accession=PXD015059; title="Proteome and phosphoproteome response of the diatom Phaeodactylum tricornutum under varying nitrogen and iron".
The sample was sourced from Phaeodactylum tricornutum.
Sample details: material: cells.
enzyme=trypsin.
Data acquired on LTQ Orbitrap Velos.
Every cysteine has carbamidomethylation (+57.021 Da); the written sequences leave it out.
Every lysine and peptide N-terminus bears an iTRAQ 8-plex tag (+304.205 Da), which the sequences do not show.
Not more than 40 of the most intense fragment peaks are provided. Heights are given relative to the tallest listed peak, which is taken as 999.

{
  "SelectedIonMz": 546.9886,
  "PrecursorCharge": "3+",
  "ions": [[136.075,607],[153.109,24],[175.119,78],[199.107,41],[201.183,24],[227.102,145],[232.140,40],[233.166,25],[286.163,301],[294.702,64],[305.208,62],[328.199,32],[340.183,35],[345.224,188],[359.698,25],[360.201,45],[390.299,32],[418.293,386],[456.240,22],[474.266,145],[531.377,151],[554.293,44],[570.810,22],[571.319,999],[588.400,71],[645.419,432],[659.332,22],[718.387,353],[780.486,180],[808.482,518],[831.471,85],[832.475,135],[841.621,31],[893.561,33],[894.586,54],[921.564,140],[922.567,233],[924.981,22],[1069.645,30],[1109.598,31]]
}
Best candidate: LIGGYLFPEIGR
ID confidence: 99%
Close rivals: none close
Mods: only the fixed ones; Elemental formula: C71[13C]7H123N18[15N]O19; Monoisotopic mass: 1637.9448 Da; Intensity explained: 85%; Bonds covered: 11 of 11; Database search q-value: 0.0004; Protein: LL-diaminopimelate aminotransferase (PTTT1_LOCUS19974, A0A8J9T4L1)
Explained peaks: {"136.075": "immonium Y", "175.119": "y1", "199.107": "PE-CO internal", "227.102": "PE internal", "232.140": "y2", "286.163": "y5^2+", "328.199": "y3-NH3", "340.183": "PEI internal", "345.224": "y3", "359.698": "y6^2+", "390.299": "a1", "418.293": "b1", "474.266": "y4", "531.377": "b2", "554.293": "y5-NH3", "571.319": "y5", "588.400": "b3", "645.419": "b4", "718.387": "y6", "780.486": "a5", "808.482": "b5", "831.471": "y7", "921.564": "b6"}